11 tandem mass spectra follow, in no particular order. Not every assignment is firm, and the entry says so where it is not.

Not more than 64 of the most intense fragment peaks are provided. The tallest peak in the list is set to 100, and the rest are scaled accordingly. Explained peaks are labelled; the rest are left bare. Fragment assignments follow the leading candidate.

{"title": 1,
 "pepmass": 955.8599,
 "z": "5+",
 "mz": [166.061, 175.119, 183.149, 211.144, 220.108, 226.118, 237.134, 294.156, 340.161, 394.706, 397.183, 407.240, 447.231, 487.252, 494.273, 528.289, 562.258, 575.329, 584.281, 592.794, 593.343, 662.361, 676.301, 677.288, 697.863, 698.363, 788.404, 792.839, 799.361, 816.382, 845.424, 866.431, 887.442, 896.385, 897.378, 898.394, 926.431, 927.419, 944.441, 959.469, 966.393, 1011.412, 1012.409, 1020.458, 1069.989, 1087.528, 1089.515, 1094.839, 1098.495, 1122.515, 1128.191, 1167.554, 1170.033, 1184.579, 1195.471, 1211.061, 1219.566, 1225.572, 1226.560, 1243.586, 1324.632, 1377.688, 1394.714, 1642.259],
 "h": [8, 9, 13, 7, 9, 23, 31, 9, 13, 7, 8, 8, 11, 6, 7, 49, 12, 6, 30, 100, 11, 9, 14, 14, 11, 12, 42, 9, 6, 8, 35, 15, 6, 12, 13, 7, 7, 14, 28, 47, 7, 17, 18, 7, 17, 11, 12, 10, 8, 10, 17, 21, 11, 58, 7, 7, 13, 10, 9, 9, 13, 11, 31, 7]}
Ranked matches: no peptide assigned

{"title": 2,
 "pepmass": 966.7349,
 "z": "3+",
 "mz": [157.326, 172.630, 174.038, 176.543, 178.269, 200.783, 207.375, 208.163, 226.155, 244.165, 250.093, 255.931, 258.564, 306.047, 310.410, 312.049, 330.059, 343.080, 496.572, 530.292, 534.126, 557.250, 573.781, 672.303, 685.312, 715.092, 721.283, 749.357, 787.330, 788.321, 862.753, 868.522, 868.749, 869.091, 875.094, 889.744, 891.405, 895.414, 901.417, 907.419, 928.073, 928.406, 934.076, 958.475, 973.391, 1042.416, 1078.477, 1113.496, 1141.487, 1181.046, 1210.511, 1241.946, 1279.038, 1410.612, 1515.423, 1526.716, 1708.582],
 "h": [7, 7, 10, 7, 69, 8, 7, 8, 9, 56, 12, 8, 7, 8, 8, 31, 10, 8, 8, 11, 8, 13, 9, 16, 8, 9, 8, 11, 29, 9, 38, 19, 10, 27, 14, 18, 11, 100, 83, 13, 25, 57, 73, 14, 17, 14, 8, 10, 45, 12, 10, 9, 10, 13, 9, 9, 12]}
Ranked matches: not identified

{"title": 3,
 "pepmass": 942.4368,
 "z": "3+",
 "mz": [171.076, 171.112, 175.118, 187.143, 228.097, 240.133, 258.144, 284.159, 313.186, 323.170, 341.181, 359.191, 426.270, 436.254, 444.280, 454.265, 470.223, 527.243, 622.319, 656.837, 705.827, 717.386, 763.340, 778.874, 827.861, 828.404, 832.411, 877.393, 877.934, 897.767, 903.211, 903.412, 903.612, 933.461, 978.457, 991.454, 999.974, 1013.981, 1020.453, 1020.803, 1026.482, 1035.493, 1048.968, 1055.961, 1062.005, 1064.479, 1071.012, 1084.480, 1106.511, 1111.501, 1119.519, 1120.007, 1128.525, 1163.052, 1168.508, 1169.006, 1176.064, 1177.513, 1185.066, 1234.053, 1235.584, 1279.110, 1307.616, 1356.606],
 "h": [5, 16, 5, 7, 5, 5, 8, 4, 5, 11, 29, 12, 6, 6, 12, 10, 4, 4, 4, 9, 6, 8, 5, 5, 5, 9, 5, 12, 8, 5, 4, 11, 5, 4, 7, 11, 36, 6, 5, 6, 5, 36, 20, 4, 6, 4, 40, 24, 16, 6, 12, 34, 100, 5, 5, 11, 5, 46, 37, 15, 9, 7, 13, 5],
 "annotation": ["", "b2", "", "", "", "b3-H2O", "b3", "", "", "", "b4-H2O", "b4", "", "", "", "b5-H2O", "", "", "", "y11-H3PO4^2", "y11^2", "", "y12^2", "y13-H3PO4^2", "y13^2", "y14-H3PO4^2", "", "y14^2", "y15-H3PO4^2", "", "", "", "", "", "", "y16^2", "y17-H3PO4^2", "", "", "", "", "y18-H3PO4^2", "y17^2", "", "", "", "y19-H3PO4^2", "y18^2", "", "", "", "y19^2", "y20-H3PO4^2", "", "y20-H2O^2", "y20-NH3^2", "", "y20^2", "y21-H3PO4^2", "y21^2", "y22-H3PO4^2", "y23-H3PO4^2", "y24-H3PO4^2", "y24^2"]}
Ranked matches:
#1 LGSTIDAADEVVEDNTSQS(+79.97)QRRPEK 40%
#2 LGSTIDAADEVVEDNTS(+79.97)QSQRRPEK 35%
#3 LGSTIDAADEVVEDNT(+79.97)SQSQRRPEK 20%

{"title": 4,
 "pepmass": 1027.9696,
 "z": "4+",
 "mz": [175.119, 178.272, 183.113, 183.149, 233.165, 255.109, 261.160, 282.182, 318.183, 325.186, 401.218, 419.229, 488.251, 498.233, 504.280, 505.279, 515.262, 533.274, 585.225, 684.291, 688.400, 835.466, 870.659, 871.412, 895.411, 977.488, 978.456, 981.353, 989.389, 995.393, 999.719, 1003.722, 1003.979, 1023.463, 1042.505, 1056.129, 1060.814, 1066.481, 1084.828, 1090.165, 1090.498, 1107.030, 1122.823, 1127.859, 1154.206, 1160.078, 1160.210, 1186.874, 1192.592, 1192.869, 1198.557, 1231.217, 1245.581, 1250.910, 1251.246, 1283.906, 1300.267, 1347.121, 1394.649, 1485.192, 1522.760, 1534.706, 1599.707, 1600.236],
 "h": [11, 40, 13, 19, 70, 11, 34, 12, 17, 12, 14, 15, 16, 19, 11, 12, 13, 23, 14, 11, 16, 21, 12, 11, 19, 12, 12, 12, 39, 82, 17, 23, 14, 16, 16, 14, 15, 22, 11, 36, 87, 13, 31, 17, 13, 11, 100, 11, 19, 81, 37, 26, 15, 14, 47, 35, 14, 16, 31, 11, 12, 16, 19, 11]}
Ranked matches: unidentified

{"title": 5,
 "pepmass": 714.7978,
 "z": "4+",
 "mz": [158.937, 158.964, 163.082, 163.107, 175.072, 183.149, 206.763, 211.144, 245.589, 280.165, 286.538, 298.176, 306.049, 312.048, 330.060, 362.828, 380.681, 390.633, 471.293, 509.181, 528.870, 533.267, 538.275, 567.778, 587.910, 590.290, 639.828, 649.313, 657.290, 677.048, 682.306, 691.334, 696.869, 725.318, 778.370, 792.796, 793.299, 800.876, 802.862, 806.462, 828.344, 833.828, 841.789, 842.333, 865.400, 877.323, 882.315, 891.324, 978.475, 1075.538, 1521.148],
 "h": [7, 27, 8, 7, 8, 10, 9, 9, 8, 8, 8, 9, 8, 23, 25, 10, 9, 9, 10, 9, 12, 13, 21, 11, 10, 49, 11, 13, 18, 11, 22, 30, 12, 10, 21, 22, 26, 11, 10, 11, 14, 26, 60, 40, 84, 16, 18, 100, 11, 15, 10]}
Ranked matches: none found

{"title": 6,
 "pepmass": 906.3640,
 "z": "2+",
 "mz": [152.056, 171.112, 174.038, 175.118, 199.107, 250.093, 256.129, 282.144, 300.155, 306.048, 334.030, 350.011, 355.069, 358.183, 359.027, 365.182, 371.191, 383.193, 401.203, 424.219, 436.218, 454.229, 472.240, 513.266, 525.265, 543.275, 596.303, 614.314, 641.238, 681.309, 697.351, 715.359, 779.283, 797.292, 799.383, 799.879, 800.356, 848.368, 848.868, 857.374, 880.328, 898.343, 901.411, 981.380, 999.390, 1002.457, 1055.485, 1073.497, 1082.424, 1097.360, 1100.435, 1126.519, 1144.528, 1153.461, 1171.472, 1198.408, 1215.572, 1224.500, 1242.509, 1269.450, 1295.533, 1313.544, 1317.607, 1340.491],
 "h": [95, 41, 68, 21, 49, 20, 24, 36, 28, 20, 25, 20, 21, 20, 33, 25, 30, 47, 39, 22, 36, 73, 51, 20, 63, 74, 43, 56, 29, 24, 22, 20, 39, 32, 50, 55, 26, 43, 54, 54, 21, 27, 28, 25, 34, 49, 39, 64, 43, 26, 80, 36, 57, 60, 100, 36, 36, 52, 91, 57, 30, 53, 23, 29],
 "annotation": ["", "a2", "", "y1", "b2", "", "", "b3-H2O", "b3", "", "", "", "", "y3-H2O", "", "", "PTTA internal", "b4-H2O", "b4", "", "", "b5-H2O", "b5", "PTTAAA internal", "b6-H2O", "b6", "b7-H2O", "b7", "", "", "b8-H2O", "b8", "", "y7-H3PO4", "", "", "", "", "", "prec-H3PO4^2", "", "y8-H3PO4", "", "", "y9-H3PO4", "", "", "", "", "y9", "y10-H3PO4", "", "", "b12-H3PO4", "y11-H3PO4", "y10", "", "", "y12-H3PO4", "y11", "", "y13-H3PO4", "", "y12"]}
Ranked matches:
#1 TPTTAAATTTS(+79.97)S(+79.97)NANSR 75%
#2 TPTTAAATTTS(+79.97)SNANS(+79.97)R 5%
#3 TPTTAAATTTSS(+79.97)NANS(+79.97)R 5%

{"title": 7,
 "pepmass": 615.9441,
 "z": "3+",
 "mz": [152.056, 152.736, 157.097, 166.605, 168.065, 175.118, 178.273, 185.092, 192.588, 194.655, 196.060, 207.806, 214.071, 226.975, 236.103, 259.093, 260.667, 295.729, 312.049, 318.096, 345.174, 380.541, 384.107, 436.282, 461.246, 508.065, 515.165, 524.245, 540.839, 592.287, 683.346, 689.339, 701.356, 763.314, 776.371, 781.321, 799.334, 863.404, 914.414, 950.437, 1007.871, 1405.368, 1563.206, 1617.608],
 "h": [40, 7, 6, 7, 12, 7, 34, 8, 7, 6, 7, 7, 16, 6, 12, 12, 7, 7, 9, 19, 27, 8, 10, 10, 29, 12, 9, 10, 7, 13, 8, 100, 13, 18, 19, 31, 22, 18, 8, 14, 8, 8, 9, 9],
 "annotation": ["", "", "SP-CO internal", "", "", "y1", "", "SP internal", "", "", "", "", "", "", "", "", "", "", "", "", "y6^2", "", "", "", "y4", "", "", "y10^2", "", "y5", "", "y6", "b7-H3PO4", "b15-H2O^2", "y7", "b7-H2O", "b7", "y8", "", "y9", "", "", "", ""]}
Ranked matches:
#1 RLSTS(+79.97)SSPSSSPMSAQR 35%
#2 RLS(+79.97)TSSSPSSSPMSAQR 30%
#3 RLST(+79.97)SSSPSSSPMSAQR 15%
#4 RLSTSSS(+79.97)PSSSPMSAQR 10%

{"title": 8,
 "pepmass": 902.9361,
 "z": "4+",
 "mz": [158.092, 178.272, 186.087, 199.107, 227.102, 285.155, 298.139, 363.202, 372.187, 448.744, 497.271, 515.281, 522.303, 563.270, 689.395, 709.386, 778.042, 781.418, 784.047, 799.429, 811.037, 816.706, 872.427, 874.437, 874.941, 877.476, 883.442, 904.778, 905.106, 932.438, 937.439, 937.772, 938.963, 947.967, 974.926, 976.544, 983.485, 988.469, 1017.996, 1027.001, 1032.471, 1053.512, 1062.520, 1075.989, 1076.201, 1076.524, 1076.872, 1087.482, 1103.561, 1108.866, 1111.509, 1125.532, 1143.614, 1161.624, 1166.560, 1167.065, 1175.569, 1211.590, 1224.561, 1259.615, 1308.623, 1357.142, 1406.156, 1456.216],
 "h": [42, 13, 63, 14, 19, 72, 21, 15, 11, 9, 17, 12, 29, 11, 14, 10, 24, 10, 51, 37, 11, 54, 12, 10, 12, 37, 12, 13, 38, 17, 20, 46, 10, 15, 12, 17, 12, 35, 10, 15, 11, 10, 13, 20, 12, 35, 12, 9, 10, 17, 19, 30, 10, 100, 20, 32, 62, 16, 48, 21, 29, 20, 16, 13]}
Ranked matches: unassigned

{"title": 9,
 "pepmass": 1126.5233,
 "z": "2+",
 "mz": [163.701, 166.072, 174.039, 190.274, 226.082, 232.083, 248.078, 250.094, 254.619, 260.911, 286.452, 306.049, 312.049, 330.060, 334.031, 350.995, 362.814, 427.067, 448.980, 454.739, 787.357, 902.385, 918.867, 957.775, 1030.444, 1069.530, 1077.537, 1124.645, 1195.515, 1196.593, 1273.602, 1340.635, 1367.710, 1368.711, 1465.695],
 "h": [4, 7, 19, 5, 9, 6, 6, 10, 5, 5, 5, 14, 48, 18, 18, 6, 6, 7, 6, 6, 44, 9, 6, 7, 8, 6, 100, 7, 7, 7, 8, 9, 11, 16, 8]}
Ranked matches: no peptide assigned

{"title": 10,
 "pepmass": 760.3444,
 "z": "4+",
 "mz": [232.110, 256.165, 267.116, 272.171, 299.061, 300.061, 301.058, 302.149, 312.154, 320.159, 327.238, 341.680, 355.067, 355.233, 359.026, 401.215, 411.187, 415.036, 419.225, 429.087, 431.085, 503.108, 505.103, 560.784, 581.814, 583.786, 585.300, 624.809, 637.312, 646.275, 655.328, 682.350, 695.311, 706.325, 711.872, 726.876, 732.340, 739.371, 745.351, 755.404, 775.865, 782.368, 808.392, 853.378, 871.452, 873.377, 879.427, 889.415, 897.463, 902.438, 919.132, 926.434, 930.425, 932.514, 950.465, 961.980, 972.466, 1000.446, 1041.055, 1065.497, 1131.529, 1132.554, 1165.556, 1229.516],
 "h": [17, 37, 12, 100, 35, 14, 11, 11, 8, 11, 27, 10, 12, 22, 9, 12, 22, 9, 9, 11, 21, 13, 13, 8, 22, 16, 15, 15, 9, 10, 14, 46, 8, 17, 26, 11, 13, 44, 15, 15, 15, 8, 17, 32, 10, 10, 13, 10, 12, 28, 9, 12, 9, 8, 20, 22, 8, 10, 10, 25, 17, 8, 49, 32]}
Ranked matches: not identified

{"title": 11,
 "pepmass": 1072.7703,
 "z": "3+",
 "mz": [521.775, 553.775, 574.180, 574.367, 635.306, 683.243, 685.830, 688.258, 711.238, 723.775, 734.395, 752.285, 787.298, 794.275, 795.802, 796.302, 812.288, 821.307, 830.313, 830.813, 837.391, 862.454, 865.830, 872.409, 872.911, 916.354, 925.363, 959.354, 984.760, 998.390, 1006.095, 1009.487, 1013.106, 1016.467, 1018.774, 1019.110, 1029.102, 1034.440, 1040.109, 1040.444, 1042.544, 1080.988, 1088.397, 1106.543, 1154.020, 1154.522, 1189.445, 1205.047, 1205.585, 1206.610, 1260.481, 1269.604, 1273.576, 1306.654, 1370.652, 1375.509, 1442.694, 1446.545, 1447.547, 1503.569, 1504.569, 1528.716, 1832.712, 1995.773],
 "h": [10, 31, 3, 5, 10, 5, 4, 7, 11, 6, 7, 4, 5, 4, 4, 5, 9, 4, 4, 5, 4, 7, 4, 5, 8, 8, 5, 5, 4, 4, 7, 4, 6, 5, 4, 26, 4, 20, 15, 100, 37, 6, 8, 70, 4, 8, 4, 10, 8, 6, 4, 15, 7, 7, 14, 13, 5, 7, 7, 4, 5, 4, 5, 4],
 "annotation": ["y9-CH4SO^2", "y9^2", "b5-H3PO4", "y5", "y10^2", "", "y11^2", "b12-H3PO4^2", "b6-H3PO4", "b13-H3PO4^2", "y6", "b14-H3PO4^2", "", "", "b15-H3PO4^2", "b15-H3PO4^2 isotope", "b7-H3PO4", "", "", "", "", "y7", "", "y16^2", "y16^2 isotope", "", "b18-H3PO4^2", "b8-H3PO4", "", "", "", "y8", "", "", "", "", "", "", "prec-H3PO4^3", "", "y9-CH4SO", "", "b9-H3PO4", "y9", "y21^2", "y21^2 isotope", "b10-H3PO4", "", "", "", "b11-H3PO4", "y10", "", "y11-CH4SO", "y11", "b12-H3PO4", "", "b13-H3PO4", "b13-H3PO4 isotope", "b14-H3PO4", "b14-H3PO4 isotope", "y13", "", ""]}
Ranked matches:
#1 MS(+79.97)DEEHTFETADAGSSATYPM(+15.99)QC(+57.02)SALRK 90%
#2 MSDEEHT(+79.97)FETADAGSSATYPM(+15.99)QC(+57.02)SALRK 5%
Mods: phosphorylation on S2, oxidation on M21 and carbamidomethylation on C23
Theoretical neutral mass: 3215.2883 Da
Explained intensity: 58%
Bond coverage: 10 of 27

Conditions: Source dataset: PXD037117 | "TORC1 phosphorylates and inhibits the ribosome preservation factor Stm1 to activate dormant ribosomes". The study's record names Saccharomyces cerevisiae and Homo sapiens. Acquisition instrument: Orbitrap Fusion Lumos.